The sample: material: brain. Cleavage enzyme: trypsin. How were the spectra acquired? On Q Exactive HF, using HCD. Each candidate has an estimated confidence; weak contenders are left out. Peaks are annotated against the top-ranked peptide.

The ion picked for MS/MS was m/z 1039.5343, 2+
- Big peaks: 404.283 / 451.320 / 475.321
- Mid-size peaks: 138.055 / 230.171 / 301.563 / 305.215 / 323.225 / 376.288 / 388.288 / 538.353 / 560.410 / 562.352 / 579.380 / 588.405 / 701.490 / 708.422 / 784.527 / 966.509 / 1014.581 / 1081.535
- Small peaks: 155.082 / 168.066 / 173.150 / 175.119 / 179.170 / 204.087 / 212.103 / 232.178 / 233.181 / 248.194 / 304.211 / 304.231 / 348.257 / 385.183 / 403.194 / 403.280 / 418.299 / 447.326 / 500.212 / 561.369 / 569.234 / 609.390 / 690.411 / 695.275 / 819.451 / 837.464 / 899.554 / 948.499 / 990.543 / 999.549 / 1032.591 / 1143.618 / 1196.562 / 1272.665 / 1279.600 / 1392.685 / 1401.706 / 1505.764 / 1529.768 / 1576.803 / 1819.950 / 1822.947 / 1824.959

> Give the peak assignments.
451.320,y1 +K(+304.21)
579.380,y2 +Q
708.422,y3 +E
837.464,y4 +E
966.509,y5 +E
1081.535,y6 +D
1196.562,y7 +D
404.283,b1 +(+304.21)-V
475.321,b2 +A
588.405,b3 +I
701.490,b4 +L
561.369,y2-H2O
562.352,y2-NH3
690.411,y3-H2O
819.451,y4-H2O
948.499,y5-H2O
1279.600,y8-H3PO4
1392.685,y9-H3PO4
1505.764,y10-H3PO4
1576.803,y11-H3PO4
784.527,b5-H3PO4
899.554,b6-H3PO4
1014.581,b7-H3PO4
1143.618,b8-H3PO4
1272.665,b9-H3PO4
1401.706,b10-H3PO4
1529.768,b11-H3PO4
376.288,a1
447.326,a2
560.410,a3
990.543,parent-H3PO4 2+
305.215,tag ion

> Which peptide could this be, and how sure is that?
(+304.21)-VAILT(+79.97)DDEEEQK(+304.21), confident

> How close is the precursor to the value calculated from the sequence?
Computed m/z 1039.5311, giving +3.0 ppm error.

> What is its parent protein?
Major facilitator superfamily domain-containing protein 6 (Mfsd6, Q8CBH5), residues 7 to 18.

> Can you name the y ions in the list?
y1, y2, y3, y4, y5, y6 and y7.